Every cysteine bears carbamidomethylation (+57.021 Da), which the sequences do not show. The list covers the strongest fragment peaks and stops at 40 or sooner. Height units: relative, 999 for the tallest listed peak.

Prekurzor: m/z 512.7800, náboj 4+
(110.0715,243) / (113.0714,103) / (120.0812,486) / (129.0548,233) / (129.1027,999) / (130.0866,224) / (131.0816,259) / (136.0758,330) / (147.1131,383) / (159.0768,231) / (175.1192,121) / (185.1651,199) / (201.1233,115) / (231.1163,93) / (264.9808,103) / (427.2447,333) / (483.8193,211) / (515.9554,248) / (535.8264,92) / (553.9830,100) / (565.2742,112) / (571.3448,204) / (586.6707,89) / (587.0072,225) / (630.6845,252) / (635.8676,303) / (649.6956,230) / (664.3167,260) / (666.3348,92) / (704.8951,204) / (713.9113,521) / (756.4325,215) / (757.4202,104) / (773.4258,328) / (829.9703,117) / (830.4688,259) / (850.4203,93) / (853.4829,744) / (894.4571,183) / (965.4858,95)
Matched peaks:
- y1+, 147.11
- y6+, 756.43
- y7+, 853.48
- y7++, 427.24
- y12++, 704.90
- y13++, 773.43
- y13+++, 515.96
- y14++, 829.97
- y15+++, 586.67
- b2+, 159.08
- b16++, 894.46
- y1-H2O+, 129.10
- y1-NH3+, 130.09
- a2+, 131.08
- internal MV, 231.12
- imm(H), 110.07
- imm(F), 120.08
- imm(Y), 136.08
- y15+++ isotope, 587.01
- y14++ isotope, 830.47
Top hit: TGMVIHQVEAKPSVYFIK via the M+1 peak 70%; or TGMVIHQ(+0.98)VEAKPSVYFIK 20%

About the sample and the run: Species of origin: Homo sapiens. For digestion, trypsin was used. Fragmentation | HCD.